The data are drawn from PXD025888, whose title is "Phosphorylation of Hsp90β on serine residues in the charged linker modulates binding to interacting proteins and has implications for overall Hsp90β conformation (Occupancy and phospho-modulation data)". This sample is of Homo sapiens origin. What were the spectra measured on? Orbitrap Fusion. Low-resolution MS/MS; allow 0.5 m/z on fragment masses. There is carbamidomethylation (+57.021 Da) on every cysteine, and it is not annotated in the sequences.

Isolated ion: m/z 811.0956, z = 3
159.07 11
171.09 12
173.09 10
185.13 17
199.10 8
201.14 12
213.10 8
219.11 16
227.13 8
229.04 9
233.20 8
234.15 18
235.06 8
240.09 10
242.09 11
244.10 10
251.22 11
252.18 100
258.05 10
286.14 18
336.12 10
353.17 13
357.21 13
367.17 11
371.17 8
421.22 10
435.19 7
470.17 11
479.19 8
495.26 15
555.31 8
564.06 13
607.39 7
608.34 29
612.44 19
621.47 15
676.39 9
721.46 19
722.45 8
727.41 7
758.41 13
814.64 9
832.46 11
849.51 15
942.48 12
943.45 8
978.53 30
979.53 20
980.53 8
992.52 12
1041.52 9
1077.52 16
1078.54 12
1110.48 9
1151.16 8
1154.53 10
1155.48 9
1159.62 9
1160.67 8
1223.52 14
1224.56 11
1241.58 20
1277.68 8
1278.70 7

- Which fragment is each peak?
  y2 at 252.18, y3 at 367.17, y4 at 495.26, y5 at 608.34, y6 at 721.46, y7 at 849.51, y8 at 978.53, y9 at 1077.52, y11 at 1277.68, y15^2 at 814.64, y17^2 at 942.48, y18^2 at 992.52, y21^2 at 1159.62, b2 at 171.09, b3 at 286.14, b6 at 676.39, b11 at 1154.53, b12 at 1241.58, b12^2 at 621.47, b14^2 at 727.41, y2-H2O at 234.15, y7-NH3 at 832.46, b12-H2O^2 at 612.44, a3 at 258.05, a4 at 421.22, y6 iso1 at 722.45, y8 iso1 at 979.53, y9 iso1 at 1078.54, b11 iso1 at 1155.48, y11 iso1 at 1278.70

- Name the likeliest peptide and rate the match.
  IGDYVQQHGGVSLVEQLLQDPK[Label:13C(6)15N(2)]
Confidence in the match: 99%

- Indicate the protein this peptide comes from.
  Histidine--tRNA ligase, cytoplasmic (HARS1, P12081), residues 267 to 288.

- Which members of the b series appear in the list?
  b2, b3, b6, b11, b12 and b14.

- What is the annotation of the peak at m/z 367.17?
  The ion at m/z 367.17 is y3, corresponding to the last 3 residues (DPK), charge 1+.